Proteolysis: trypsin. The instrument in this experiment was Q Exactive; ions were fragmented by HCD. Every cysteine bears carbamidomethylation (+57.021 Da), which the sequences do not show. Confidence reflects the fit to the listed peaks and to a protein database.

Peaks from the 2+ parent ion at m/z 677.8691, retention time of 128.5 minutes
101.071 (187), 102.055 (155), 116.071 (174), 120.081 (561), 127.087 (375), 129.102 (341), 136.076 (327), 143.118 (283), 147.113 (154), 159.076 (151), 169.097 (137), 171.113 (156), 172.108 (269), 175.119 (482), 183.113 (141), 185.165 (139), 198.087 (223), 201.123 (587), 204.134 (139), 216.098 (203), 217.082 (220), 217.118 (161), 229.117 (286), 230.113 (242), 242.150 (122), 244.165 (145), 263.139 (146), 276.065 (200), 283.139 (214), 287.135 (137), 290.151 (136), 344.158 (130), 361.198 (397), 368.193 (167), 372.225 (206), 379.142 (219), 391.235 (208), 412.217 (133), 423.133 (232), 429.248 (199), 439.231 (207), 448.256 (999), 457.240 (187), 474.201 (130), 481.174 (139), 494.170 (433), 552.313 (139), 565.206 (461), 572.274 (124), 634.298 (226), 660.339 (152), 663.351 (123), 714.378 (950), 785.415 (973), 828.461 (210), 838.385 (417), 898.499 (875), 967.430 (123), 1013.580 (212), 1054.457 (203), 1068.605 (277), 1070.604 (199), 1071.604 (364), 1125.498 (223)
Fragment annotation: 175.119 is y1 | 714.378 is y6 | 785.415 is y7 | 898.499 is y8 | 1068.605 is y10 | 159.076 is b2 | 216.098 is b3 | 287.135 is b4 | 344.158 is b5 | 457.240 is b6 | 198.087 is b3-H2O | 439.231 is b6-H2O | 552.313 is b7-H2O | 429.248 is a6 | 242.150 is AGL internal | 102.055 is Imm-E
ID: ASGAGLLAPEAIER (confidence 99%)
Modified residues: none
Error: -1.2 ppm
Neutral mass: 1353.724 Da